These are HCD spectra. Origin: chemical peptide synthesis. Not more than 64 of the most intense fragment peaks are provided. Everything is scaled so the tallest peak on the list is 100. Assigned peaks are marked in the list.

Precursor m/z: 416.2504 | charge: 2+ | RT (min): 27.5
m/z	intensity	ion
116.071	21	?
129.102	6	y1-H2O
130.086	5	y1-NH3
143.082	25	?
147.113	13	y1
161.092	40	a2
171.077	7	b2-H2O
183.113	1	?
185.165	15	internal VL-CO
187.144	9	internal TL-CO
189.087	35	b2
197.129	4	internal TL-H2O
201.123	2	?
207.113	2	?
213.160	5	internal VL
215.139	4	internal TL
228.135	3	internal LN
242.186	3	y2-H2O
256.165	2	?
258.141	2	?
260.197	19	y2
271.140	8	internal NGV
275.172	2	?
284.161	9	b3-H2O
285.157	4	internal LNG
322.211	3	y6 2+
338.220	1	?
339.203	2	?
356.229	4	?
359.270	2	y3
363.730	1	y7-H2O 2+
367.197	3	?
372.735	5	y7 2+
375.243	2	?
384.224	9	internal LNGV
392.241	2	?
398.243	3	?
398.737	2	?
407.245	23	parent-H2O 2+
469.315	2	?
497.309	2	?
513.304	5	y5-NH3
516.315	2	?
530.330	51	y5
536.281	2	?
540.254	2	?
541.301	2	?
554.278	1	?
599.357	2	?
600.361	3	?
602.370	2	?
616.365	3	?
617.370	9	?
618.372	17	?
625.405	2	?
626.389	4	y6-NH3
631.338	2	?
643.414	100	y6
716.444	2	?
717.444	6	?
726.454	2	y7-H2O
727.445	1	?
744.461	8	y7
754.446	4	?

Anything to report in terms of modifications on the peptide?
No, none.

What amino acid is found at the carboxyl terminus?
Lysine [K].

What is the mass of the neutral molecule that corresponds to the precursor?
In daltons, 830.486, from (m/z − 1.00728) × 2.

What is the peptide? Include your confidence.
{"STLNGVLK": 0.99}

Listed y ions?
y1, y2, y3, y5, y6 and y7.

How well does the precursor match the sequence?
We calculate m/z 416.2504, so the error is +0.1 ppm.